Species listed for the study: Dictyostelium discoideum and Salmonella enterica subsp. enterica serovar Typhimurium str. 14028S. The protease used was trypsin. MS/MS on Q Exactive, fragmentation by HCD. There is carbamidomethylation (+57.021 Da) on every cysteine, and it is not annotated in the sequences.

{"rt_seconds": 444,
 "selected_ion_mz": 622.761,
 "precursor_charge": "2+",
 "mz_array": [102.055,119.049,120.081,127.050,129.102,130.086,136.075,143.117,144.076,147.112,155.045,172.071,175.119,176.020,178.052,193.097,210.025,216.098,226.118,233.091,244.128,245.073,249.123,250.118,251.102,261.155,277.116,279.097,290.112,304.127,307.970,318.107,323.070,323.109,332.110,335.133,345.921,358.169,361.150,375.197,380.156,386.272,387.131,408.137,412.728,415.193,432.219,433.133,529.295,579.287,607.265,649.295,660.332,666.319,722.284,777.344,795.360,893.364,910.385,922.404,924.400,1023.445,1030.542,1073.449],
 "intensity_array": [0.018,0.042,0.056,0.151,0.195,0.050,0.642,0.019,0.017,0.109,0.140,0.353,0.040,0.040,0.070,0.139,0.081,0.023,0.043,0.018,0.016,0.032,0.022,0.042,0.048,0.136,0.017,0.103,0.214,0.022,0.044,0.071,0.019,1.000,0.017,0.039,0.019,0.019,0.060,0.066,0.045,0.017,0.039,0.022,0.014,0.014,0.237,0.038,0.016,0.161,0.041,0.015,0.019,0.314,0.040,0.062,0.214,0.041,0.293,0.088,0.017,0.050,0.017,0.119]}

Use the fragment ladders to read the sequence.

The uncharged mass of the precursor at m/z 622.761 (2+) is 1243.507 Da.

The y ladder begins at 19.018 (water plus a proton) and is read from the C-terminus:
y1 147.112: +128.094 = K
y2 261.155: +114.043 = N
y3 375.197: +114.042 = N
y4 432.219: +57.022 = G
y5 579.287: +147.068 = F
y6 666.319: +87.032 = S
y7 795.360: +129.041 = E
y8 910.385: +115.025 = D
y9 1073.449: +163.064 = Y
How far from the last y ion to MH+? 171.07 = maybe G + N; order not shown

b series from the N-terminal end, starting value H+ (1.007):
b2 172.071: +171.064 = maybe G + N; order not shown
b3 335.133: +163.062 = Y

Together the steps give {171.064}YDESFGNNK, with each open stretch written as its mass.

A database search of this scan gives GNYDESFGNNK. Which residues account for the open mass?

- GN: calculated 171.064, observed 171.064
Whole peptide: calculated 1243.511 Da, measured 1243.507.

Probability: 99%
Ions assigned:
immonium E	102.055
immonium F	120.081
y(1)-H2O	129.102
y(1)-NH3	130.086
immonium Y	136.075
a(2)	144.076
y(1)	147.112
b(2)-NH3	155.045
b(2)	172.071
y(2)-NH3	244.128
internal-YD-CO	251.102
y(2)	261.155
internal-YD	279.097
b(3)-NH3	318.107
internal-DES	332.110
b(3)	335.133
y(3)-NH3	358.169
y(3)	375.197
internal-YDE	408.137
y(4)-NH3	415.193
y(4)	432.219
b(4)-NH3	433.133
y(5)	579.287
y(6)-NH3	649.295
y(6)	666.319
y(7)-H2O	777.344
y(7)	795.360
y(8)-NH3	893.364
y(8)	910.385
y(9)	1073.449